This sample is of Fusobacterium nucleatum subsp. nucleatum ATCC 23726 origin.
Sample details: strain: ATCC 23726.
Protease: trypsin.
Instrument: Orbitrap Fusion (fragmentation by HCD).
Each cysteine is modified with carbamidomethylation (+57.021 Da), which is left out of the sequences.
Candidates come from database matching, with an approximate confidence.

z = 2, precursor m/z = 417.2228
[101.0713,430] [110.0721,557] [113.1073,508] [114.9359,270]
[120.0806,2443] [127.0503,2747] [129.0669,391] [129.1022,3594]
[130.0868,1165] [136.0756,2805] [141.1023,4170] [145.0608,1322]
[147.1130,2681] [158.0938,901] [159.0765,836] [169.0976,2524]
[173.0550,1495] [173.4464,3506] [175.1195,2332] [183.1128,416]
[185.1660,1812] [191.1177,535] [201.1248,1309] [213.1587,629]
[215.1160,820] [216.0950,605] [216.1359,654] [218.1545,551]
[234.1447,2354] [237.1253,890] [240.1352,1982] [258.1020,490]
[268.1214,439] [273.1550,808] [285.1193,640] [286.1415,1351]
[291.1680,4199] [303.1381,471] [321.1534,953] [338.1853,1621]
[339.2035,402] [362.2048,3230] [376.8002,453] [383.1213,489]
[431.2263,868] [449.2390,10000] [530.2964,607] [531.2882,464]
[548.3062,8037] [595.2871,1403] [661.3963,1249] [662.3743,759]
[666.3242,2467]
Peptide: GDIVSAGSK, 0.99
Modified residues: none
Monoisotopic mass: 832.4290 Da
Explained intensity: 54%
Bonds covered: 7 of 8
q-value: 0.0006
Protein match: Large ribosomal subunit protein uL2 (rplB, Q8RIF8)
Protein's organism: Fusobacterium nucleatum
Precursor neutral mass: 832.431 Da
Ions assigned:
[101.0713,430][int. AG-CO] [110.0721,557][n/a] [113.1073,508][n/a] [114.9359,270][n/a]
[120.0806,2443][n/a] [127.0503,2747][n/a] [129.0669,391][int. AG] [129.1022,3594][y1-H2O]
[130.0868,1165][y1-NH3] [136.0756,2805][n/a] [141.1023,4170][n/a] [145.0608,1322][a2]
[147.1130,2681][y1] [158.0938,901][n/a] [159.0765,836][int. SA] [169.0976,2524][n/a]
[173.0550,1495][b2] [173.4464,3506][n/a] [175.1195,2332][n/a] [183.1128,416][n/a]
[185.1660,1812][int. IV-CO] [191.1177,535][n/a] [201.1248,1309][n/a] [213.1587,629][int. IV]
[215.1160,820][n/a] [216.0950,605][n/a] [216.1359,654][y2-H2O] [218.1545,551][n/a]
[234.1447,2354][y2] [237.1253,890][n/a] [240.1352,1982][n/a] [258.1020,490][n/a]
[268.1214,439][n/a] [273.1550,808][y3-H2O] [285.1193,640][n/a] [286.1415,1351][b3]
[291.1680,4199][y3] [303.1381,471][n/a] [321.1534,953][n/a] [338.1853,1621][n/a]
[339.2035,402][n/a] [362.2048,3230][y4] [376.8002,453][n/a] [383.1213,489][n/a]
[431.2263,868][y5-H2O] [449.2390,10000][y5] [530.2964,607][y6-H2O] [531.2882,464][n/a]
[548.3062,8037][y6] [595.2871,1403][n/a] [661.3963,1249][y7] [662.3743,759][n/a]
[666.3242,2467][n/a]